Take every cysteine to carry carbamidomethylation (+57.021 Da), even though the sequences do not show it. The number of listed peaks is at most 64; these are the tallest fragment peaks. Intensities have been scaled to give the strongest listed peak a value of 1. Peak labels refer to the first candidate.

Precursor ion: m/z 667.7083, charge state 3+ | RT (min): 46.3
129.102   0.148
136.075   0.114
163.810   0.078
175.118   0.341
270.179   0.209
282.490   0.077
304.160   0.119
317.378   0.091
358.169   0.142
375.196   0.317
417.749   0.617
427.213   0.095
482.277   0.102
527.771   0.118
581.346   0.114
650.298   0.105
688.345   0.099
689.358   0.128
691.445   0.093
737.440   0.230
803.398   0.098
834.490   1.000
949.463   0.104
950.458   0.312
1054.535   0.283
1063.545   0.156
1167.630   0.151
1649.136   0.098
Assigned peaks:
  175.118 y1 +R
  482.277 y4 +GLH
  581.346 y5 +V
  737.440 y7 +GV
  834.490 y8 +P
  417.749 y8++
  1054.535 b9
  527.771 b9++
  1167.630 b10 +I
  270.179 internal VGL
  427.213 internal SPLE
Peptide matches:
1. EKEIQSPLEIPGVVGLHR [90%]
Molecular formula: C89H149N25O27; Precursor mass error: -1.2 ppm; Cleavages seen: 6 of 17; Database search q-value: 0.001; Protein: AP-3 complex subunit delta (apd-3, O16637); Protein positions: 740-757; Protein's organism: Caenorhabditis elegans; Observed mass: 2000.103 Da; Order not shown by the fragments: E1-E9, G12-V13, G15-H17

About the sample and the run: Biological source: Caenorhabditis elegans. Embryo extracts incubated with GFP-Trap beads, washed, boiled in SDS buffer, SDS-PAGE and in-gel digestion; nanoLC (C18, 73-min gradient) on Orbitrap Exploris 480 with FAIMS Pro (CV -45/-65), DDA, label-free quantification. Proteins were proteolysed with trypsin. Acquired on Orbitrap Exploris 480 with HCD.